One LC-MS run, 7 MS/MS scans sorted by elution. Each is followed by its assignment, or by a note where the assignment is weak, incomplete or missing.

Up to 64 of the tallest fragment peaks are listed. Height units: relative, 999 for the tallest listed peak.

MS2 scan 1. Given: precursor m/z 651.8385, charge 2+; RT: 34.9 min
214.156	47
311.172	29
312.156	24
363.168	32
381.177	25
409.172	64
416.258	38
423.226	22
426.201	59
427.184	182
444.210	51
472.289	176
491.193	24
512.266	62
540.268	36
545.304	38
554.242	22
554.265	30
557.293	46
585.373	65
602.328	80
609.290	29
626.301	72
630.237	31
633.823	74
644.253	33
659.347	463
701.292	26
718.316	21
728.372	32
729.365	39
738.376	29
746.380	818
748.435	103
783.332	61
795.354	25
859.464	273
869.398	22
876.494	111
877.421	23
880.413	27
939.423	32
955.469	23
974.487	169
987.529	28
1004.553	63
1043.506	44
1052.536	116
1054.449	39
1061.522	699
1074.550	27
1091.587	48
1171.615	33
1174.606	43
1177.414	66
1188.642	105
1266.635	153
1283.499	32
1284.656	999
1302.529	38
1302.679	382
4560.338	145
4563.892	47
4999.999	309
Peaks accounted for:
- 416.258: y3+ +LQR
- 545.304: y4+ +E
- 602.328: y5+ +G
- 659.347: y6+ +G
- 746.380: y7+ +S
- 859.464: y8+ +L
- 974.487: y9+ +D
- 1061.522: y10+ +S
- 1174.606: y11+ +I
- 444.210: b4+
- 557.293: b5+ +L
- 728.372: y7-H2O+
- 1043.506: y10-H2O+
- 311.172: b3-H2O+
- 312.156: b3-NH3+
- 426.201: b4-H2O+
- 427.184: b4-NH3+
- 540.268: b5-NH3+
- 869.398: b9-H2O+
- 214.156: a2+
Candidate sequences:
- QISDLSGGELQR | likely
- QLSDLSGGELQR | long shot
Observed mass: 1301.662 Da

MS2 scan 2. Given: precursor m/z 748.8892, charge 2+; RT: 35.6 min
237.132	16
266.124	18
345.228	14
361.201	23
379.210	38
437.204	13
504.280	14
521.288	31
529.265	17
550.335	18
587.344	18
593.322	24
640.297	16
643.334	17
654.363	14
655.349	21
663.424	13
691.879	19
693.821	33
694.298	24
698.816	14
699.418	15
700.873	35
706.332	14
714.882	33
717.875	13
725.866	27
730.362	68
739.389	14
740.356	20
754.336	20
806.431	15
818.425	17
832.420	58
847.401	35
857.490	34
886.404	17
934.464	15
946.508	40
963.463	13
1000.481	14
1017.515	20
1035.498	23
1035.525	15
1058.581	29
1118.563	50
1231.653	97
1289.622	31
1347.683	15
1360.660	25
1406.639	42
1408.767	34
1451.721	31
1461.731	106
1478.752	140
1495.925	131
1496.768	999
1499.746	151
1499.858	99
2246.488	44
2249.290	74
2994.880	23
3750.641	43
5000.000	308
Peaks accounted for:
- 345.228: y3+ +GIR
- 587.344: y5+ +LE
- 857.490: y8+ +NGV
- 1017.515: y9+ +C(cam)
- 1118.563: y10+ +T
- 1231.653: y11+ +L
- 266.124: b2+ +HQ
- 379.210: b3+ +L
- 640.297: b5+ +TC(cam)
- 754.336: b6+ +N
- 1000.481: y9-NH3+
- 361.201: b3-H2O+
- 1496.768: prec+
Candidate sequences:
- HQLTC(cam)NGVLEGIR | very likely
Precursor mass error: +4.9 ppm
Matched intensity: 39%
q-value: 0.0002
Observed mass: 1495.764 Da

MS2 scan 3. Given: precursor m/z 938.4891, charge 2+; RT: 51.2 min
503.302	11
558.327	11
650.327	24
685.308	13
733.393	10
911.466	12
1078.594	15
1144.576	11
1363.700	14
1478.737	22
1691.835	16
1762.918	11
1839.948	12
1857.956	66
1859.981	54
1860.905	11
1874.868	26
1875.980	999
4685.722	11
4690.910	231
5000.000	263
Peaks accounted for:
- 685.308: y5+
- 911.466: y7+ +LL
- 1363.700: y11+
- 1478.737: y12+ +D
- 1691.835: y14+ +NV
- 650.327: b6+
- 1078.594: b10+
Candidate sequences:
- LANVDHTTLLLNC(cam)YTK | very likely
Precursor mass error: +4.1 ppm
Matched intensity: 6%
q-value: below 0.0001
Observed mass: 1874.964 Da

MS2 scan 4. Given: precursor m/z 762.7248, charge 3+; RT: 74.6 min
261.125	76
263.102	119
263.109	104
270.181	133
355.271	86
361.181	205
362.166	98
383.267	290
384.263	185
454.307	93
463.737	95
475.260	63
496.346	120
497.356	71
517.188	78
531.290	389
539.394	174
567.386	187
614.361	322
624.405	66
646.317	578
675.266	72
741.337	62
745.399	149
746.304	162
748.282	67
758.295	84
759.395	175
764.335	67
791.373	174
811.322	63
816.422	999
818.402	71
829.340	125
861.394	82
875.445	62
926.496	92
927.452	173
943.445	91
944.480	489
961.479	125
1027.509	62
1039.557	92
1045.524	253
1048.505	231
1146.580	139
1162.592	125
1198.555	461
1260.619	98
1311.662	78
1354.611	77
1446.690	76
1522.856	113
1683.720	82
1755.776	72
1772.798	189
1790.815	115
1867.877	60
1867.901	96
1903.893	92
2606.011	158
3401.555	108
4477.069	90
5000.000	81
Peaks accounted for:
- 361.181: y3+ +GER
- 531.290: y5+ +GL
- 646.317: y6+ +D
- 759.395: y7+ +L
- 816.422: y8+ +G
- 944.480: y9+ +Q
- 1045.524: y10+ +T
- 1146.580: y11+ +T
- 1260.619: y12+ +N
- 1446.690: y14+ +GE
- 1790.815: y18+
- 1903.893: y19+ +L
- 270.181: b3+ +GLV
- 383.267: b4+ +L
- 496.346: b5+ +L
- 567.386: b6+ +A
- 624.405: b7+ +G
- 927.452: y9-NH3+
- 463.737: y9-H2O++
- 1027.509: y10-H2O+
- 1772.798: y18-H2O+
- 943.445: y19-H2O++
- 355.271: a4+
- 539.394: a6+
Candidate sequences:
- GLVLLAGTDGENTTQGLDGLGER | near certain
Precursor mass error: +1.2 ppm
Matched intensity: 53%
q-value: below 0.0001
Observed mass: 2285.153 Da

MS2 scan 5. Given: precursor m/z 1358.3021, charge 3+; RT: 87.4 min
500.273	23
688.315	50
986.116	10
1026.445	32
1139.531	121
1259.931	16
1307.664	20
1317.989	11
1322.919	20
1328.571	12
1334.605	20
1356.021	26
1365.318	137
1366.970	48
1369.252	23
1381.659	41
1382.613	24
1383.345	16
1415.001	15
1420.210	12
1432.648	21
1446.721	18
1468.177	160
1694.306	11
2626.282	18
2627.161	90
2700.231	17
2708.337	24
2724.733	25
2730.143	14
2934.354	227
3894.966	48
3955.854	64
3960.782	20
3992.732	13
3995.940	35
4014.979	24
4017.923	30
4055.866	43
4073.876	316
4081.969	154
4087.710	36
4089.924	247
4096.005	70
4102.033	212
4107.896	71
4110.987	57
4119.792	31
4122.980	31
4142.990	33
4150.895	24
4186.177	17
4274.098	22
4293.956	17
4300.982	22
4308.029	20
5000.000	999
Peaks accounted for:
- 688.315: y6+
- 1328.571: y12+
- 2627.161: y24+
- 2934.354: y27+ +PPL
- 1026.445: b9+
- 1139.531: b10+ +L
- 1446.721: b13+ +PPL
Candidate sequences:
- YVTTDYGPELPPLPANEYNDGPEIVEADDPLPEDEAK | toss-up
Observed mass: 4071.884 Da

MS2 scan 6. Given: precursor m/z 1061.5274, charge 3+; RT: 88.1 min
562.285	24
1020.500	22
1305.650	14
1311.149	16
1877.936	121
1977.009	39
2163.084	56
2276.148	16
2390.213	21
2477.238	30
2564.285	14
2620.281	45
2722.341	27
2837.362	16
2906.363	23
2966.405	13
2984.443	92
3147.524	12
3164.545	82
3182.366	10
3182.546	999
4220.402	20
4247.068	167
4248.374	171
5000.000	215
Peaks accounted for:
- 1877.936: y16+
- 1977.009: y17+ +V
- 2163.084: y18+ +W
- 2276.148: y19+ +L
- 2390.213: y20+ +N
- 2477.238: y21+ +S
- 2564.285: y22+ +S
- 1311.149: y23++ +G
- 2722.341: y24+ +T
- 2837.362: y25+ +D
- 2984.443: y26+ +F
- 562.285: b5+
- 1020.500: b10+
- 1305.650: b12+ +WV
- 2966.405: y26-H2O+
Candidate sequences:
- VVFDTGSSNLWVPSVHC(cam)SILDIAC(cam)QLHK | very likely
Precursor mass error: -2.7 ppm
Matched intensity: 23%
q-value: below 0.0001
Observed mass: 3181.560 Da

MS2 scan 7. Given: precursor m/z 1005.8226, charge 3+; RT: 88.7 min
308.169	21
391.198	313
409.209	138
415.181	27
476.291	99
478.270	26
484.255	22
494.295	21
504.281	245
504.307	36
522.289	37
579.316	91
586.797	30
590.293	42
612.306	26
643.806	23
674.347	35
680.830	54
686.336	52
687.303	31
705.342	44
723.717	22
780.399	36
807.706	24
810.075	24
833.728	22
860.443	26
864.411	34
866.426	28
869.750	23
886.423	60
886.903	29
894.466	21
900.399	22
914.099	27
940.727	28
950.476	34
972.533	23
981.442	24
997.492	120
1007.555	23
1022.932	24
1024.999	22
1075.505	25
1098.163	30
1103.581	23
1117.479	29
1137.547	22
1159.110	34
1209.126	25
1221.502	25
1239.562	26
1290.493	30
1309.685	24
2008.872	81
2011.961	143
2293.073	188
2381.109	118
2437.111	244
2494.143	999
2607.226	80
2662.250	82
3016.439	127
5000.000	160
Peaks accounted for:
- 590.293: y5+
- 1137.547: y9+
- 886.423: y14++
- 2293.073: y19+
- 2437.111: y21+ +GS
- 2494.143: y22+ +G
- 2607.226: y23+ +L
- 409.209: b4+
- 522.289: b5+ +L
- 579.316: b6+ +G
- 780.399: b9+ +GSG
- 391.198: b4-H2O+
- 504.281: b5-H2O+
- 950.476: b11-H2O+
- 494.295: a5+
Candidate sequences:
- (pyro)-QPVTLGGSGSTYIWGYLDNNYRPNMTK | very likely
Precursor mass error: +7.5 ppm
Matched intensity: 55%
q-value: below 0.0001
Observed mass: 3014.446 Da

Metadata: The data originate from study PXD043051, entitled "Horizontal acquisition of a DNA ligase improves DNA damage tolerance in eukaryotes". Origin (species): Adineta vaga. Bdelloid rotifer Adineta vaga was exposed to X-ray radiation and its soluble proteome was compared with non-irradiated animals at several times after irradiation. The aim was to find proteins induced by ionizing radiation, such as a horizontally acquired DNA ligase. The sample: material: whole animal soluble protein extract. The digesting enzyme was trypsin. The peptides were measured on timsTOF Pro.